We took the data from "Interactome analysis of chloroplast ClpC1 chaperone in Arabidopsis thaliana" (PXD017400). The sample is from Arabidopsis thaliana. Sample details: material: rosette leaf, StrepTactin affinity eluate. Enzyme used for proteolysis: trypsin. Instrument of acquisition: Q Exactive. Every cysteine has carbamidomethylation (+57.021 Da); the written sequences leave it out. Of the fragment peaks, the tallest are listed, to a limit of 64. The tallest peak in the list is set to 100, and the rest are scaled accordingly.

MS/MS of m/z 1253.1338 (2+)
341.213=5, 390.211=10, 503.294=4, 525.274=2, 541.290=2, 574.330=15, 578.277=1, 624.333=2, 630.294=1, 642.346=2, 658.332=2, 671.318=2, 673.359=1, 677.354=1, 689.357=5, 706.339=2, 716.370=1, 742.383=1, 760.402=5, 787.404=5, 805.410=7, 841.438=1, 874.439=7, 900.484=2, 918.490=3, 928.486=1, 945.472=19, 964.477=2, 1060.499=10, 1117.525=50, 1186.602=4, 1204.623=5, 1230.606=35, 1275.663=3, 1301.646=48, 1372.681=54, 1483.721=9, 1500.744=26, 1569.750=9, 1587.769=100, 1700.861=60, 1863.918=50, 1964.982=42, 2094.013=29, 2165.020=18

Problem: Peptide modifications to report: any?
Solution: None to report.

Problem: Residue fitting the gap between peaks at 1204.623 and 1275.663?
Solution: The gap amounts to 71.040; the matching residue is alanine (A) at residue mass 71.037.

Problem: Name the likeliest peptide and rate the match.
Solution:
1) VQLAETYLSQAALGDANADAIGRGT [99%]

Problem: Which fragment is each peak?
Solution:
390.211 → y(4)
503.294 → y(5)
574.330 → y(6)
624.333 → b(6)-18
642.346 → b(6)
689.357 → y(7)
742.383 → y(8)-18
760.402 → y(8)
787.404 → b(7)-18
805.410 → b(7)
874.439 → y(9)
900.484 → b(8)-18
918.490 → b(8)
945.472 → y(10)
1060.499 → y(11)
1117.525 → y(12)
1186.602 → b(11)-18
1204.623 → b(11)
1230.606 → y(13)
1275.663 → b(12)
1301.646 → y(14)
1372.681 → y(15)
1483.721 → y(16)-17
1500.744 → y(16)
1569.750 → y(17)-18
1587.769 → y(17)
1700.861 → y(18)
1863.918 → y(19)
1964.982 → y(20)
2094.013 → y(21)

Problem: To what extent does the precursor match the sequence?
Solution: By calculation the m/z is 1253.1326, which means an error of +0.9 ppm.

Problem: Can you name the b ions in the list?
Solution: b6, b7, b8, b11 and b12.

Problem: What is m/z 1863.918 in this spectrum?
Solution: The peak at m/z 1863.918 is y(19): the last 19 residues (YLSQAALGDANADAIGRGT), charge 1+.

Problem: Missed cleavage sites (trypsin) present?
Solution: 1; cleavage was missed after R23.